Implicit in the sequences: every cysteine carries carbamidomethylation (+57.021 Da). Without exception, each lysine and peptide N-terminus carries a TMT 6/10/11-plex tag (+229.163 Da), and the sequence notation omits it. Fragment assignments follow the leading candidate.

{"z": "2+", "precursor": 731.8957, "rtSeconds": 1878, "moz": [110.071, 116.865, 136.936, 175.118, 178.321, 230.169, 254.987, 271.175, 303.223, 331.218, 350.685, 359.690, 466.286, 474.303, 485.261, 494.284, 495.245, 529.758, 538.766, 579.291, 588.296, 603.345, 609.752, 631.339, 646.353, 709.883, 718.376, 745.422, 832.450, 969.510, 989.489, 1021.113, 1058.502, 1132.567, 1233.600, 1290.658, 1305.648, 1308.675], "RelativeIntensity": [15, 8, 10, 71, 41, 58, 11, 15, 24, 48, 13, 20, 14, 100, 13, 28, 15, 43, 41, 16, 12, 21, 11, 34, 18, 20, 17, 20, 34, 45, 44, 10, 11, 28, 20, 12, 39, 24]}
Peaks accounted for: 110.071 -> H immonium, 175.118 -> y1+, 230.169 -> cleaved tag, 271.175 -> y2-NH3+, 303.223 -> a1+, 331.218 -> b1+, 466.286 -> a2+, 474.303 -> y4+, 485.261 -> y9++, 494.284 -> b2+, 495.245 -> b7++, 529.758 -> b8-H2O++, 538.766 -> b8++, 579.291 -> b9-H2O++, 588.296 -> b9++, 603.345 -> a3+, 631.339 -> b3+, 646.353 -> y6+, 718.376 -> b4+, 745.422 -> y7+, 832.450 -> y8+, 969.510 -> y9+, 989.489 -> b7+, 1058.502 -> b8-H2O+, 1132.567 -> y10+
Peptide call: TYHSVGDSVLR (very strong, 99%)
Molecular formula: C61[13C]4H104N17[15N]O20 | Calculated mass: 1461.7779 Da | Matched intensity: 77% | Bond coverage: 9 of 10 | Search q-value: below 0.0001 | Taxon: Homo sapiens | Neutral mass: 1461.777 Da

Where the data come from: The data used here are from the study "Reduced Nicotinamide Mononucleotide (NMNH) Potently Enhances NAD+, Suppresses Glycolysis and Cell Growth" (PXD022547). Organism: Homo sapiens. The peptides come from proteins digested with trypsin. MS/MS on Orbitrap Fusion Lumos, fragmentation by HCD.